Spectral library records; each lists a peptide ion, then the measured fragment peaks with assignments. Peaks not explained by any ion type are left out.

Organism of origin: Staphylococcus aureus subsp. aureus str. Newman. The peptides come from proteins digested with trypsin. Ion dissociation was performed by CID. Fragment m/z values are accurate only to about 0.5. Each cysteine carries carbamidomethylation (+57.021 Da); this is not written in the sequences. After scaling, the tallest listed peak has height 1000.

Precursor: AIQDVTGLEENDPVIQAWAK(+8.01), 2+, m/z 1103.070
1407.74, 1000 "y12"
920.59, 786 "y8"
1278.75, 655 "y11"
1577.90, 645 "y14"
1678.93, 575 "y15"
1035.59, 539 "y9"
724.50, 434 "y6"
1149.67, 430 "y10"
798.44, 425 "b8"
927.56, 389 "b9"
1285.63, 388 "b12"
611.32, 357 "y5 or b6-NH3"
1594.90, 281 "b15"
1056.58, 220 "b10"
1794.01, 217 "b17"
1722.83, 215 "b16"
1481.77, 210 "b14"
1980.06, 198 "b18"
780.57, 195 "b8-H2O or y14-H2O(2+)"
483.38, 183 "y4"
1067.94, 159 "y19(2+)"
1520.83, 152 "y13"
1058.70, 137 "y19-H2O(2+)"
412.25, 122 "y3"
Confidence: confident